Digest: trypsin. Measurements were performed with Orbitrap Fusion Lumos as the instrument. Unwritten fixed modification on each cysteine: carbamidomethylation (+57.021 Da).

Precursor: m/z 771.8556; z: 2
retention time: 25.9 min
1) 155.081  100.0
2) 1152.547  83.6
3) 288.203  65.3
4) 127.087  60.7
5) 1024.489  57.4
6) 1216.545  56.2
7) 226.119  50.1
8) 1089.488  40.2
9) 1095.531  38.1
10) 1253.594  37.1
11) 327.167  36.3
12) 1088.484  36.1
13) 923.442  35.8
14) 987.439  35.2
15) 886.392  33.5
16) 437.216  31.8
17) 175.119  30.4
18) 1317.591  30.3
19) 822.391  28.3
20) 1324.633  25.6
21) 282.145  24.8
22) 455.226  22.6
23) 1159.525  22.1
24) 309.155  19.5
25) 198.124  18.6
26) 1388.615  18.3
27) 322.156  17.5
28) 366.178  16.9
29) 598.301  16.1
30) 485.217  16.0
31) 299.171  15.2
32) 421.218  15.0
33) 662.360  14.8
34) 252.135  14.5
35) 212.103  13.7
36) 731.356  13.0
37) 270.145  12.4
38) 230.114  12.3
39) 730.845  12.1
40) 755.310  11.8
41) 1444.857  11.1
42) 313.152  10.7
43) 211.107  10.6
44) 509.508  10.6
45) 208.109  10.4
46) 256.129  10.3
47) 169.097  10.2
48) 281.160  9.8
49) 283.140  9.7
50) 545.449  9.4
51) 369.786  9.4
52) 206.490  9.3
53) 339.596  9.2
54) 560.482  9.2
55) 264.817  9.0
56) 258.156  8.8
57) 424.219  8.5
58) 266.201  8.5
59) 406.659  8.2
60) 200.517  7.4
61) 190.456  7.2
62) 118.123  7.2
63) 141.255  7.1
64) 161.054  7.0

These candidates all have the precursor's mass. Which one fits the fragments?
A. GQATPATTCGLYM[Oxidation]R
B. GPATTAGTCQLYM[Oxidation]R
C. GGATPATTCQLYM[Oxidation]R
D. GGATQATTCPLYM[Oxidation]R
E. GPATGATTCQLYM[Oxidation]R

GPATGATTCQLYM[Oxidation]R, option E.

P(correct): 0.99
Peaks accounted for:
mz,ion
155.081,b2
1152.547,y10-CH4SO
127.087,a2
1024.489,y8-CH4SO
1216.545,y10
226.119,b3
1089.488,y8 13C
1095.531,y9-CH4SO
1253.594,y11-CH4SO
327.167,b4
1088.484,y8
923.442,y7-CH4SO
987.439,y7
886.392,y6
437.216,b6-H2O
175.119,y1
1317.591,y11
822.391,y6-CH4SO
1324.633,y12-CH4SO
455.226,b6
1159.525,y9
309.155,b4-H2O
198.124,a3
322.156,y2
366.178,b5-H2O
598.301,y4
485.217,y3
299.171,a4
421.218,y3-CH4SO
662.360,y5-CH4SO
252.135,internal PAT-H2O
212.103,internal ATG-H2O
270.145,internal PAT
230.114,internal ATG
208.109,b3-H2O
169.097,internal PA
258.156,y2-CH4SO